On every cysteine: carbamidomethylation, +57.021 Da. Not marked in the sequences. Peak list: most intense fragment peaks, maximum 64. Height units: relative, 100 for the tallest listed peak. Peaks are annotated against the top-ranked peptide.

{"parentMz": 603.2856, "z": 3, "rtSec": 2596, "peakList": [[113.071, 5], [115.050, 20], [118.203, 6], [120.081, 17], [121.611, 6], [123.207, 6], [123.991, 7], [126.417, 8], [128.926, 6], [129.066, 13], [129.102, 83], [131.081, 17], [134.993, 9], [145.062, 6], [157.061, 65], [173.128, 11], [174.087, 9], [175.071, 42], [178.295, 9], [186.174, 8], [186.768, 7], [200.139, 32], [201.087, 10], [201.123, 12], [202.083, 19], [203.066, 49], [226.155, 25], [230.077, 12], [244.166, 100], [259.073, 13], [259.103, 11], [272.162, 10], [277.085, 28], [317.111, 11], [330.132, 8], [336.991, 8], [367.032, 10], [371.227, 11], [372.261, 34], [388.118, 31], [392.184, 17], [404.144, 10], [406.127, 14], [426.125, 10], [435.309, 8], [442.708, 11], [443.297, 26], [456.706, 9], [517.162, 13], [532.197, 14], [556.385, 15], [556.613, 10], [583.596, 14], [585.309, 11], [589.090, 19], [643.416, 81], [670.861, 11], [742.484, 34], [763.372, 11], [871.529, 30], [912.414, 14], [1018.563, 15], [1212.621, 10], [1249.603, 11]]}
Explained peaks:
244.166: y2 +PK
372.261: y3 +K
443.297: y4 +A
556.385: y5 +L
643.416: y6 +S
742.484: y7 +V
871.529: y8 +E
1018.563: y9 +M(ox)
203.066: b2 +SD
317.111: b3 +N
404.144: b4 +S
532.197: b6 +GA
129.102: y1-H2O
226.155: y2-H2O
175.071: a2
259.103: int(NSG)
272.162: int(SLA)
330.132: int(AEE)
388.118: int(EEM(ox)-H2O)
406.127: int(EEM(ox))
Match: SDNSGAEEM(ox)EVSLAKPK - 0.99
Modifications: oxidation on M9
Elemental formula: C73H122N20O31S
Cleavages seen: 12 of 16
Organism: Homo sapiens
Precursor neutral mass: 1806.835 Da
Cleavage: one end was not made by the enzyme
Order taken from the database: S1-D2, G5-A6, P16-K17

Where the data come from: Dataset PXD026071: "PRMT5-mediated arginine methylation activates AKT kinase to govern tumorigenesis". The sample material stems from Homo sapiens. Conditions of this sample: strain: HEK293T; material: cells; genotype: HA-AKT1 overexpression; time: 48 h post transfection; extract: HA immunoprecipitation, AKT1 gel band. The peptides come from proteins digested with trypsin. Instrument: Orbitrap Fusion Lumos; fragmentation: HCD.